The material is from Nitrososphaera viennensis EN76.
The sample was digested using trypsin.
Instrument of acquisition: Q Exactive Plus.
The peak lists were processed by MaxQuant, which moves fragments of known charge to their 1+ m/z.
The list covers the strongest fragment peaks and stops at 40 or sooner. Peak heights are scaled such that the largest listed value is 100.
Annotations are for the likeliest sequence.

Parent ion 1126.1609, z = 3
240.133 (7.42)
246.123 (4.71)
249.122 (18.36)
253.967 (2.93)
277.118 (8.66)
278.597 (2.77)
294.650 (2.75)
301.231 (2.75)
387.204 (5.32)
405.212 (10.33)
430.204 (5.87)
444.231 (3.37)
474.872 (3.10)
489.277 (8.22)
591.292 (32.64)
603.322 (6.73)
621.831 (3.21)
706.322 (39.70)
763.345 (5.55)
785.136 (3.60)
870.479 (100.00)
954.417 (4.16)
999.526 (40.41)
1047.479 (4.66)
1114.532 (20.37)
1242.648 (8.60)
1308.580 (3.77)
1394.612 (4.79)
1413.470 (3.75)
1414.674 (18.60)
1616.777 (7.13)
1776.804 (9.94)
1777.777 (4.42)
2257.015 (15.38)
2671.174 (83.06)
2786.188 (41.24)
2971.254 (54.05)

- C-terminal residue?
  Arginine [R].

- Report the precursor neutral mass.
  The neutral mass is 3375.461 Da, from (m/z − 1.00728) × 3.

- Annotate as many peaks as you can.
  870.479 is y9, 2671.174 is y24, 2786.188 is y25, 999.526 is y10, 706.322 is b5, 591.292 is b4, 1114.532 is y11, 1414.674 is y14, 249.122 is a2, 2257.015 is y20, 405.212 is b3, 1776.804 is y17, 277.118 is b2, 1242.648 is y12, 489.277 is y5, 1616.777 is y16, 603.322 is y6, 763.345 is b6, 387.204 is b3-H2O, 1047.479 is y19^2, 954.417 is y18^2, 621.831 is y12^2

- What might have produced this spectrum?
  - FEKWDGPMEYWMC(cam)TTGDKDEPGINGGLSR: high, 99%

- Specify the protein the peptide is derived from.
  Putative glyoxalase/bleomycin resistance domain protein (NVIE_017150, A0A060HHB4), residues 29 to 57.

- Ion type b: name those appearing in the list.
  b2, b3, b4, b5 and b6.